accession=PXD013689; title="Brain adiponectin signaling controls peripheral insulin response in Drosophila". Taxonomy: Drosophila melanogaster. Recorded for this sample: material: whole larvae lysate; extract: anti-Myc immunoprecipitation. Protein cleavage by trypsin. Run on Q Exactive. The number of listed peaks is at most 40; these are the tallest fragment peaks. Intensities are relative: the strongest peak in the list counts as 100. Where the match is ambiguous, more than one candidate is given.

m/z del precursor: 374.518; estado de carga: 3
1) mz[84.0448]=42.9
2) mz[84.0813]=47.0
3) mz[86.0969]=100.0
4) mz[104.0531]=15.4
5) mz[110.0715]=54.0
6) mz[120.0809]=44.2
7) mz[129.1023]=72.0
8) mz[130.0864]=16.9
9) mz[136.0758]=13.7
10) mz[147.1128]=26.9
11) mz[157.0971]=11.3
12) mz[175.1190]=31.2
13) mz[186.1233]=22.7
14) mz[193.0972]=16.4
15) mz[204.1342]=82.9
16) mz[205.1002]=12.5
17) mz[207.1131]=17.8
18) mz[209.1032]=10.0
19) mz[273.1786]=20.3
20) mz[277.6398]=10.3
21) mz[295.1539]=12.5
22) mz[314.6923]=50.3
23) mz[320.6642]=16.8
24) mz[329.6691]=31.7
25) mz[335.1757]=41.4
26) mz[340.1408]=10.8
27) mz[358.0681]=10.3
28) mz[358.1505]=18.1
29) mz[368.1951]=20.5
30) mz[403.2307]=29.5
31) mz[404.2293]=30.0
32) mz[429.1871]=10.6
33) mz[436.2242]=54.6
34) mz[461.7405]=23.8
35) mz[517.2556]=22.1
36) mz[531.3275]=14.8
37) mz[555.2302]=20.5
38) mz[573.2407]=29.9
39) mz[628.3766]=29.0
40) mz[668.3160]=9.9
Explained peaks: y1 = 147.1128, y2 = 204.1342, y3 = 335.1757, y4 = 436.2242, b3 = 358.1505, b4 = 429.1871, b6 = 573.2407, y1-H2O = 129.1023, y1-NH3 = 130.0864, y2-H2O = 186.1233, b3-H2O = 340.1408, b6-H2O = 555.2302, b7-H2O = 668.3160, a2 = 193.0972, HA internal = 209.1032, K-NH3 immonium = 84.0813, L/I immonium = 86.0969, M immonium = 104.0531, H immonium = 110.0715, Y immonium = 136.0758
Sequences that fit:
1. GYHAGSLTMGK - 99%
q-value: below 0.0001; Source protein: LP03183p (CG32633-RA, D9PTS0); Neutral mass: 1120.532 Da